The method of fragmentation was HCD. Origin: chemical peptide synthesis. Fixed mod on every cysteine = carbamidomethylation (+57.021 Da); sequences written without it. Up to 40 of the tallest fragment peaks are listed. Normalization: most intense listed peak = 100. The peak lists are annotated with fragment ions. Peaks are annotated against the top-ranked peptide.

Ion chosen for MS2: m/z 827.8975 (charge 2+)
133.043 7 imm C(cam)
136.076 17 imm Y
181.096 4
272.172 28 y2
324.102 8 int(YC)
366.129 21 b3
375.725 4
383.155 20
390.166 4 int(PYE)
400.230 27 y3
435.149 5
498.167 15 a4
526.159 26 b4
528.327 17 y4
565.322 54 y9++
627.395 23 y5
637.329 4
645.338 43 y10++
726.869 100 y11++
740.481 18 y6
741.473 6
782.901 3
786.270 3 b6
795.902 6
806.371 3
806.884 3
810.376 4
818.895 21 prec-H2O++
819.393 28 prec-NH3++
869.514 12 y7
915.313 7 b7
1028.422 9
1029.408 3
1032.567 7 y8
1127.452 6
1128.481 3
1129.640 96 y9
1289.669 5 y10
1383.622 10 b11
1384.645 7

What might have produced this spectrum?
SDYCPYEIVKQPR
ID confidence: 99%

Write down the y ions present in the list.
y2, y3, y4, y5, y6, y7, y8, y9, y10 and y11.

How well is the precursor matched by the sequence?
The calculated m/z comes out at 827.8983, for an error of -1.0 ppm.